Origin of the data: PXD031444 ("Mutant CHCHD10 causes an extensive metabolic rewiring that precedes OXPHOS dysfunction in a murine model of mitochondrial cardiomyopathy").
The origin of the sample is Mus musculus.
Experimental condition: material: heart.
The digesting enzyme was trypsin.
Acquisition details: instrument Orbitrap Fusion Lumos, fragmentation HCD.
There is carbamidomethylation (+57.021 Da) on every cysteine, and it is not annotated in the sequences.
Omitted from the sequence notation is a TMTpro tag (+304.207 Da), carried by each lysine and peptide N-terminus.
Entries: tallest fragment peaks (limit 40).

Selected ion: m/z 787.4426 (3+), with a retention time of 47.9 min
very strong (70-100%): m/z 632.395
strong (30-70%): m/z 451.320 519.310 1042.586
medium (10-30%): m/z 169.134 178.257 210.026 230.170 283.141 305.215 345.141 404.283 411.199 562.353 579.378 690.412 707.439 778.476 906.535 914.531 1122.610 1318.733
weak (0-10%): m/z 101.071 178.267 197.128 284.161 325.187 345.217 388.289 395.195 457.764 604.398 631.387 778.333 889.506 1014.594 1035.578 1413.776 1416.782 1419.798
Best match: VDLPGQQPVSEQAQQK
Conf.: confident
PTMs: only the fixed ones
Chemical formula: C90[13C]14H172N24[15N]4O33
Mass error: +2.8 ppm
Backbone bonds with an ion: 12 of 15
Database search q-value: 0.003
Species: Mus musculus
Termini: one end was not made by the enzyme
Order not shown by the fragments: P4-Q6, P8-V9
Annotation: y1 451.320, y2 579.378, y3 707.439, y4 778.476, y5 906.535, y6 1035.578, y7 1122.610, y9 1318.733, b1 404.283, b2 519.310, b3 632.395, b6 914.531, b7 1042.586, y2-NH3 562.353, y3-NH3 690.412, y5-NH3 889.506, a3 604.398, a7 1014.594, internal PV-CO 169.134, internal PV 197.128, internal PGQ 283.141, internal PVS 284.161, internal QPV 325.187, internal SEQ 345.141, internal PGQQ 411.199, Q immonium 101.071, cleaved tag 305.215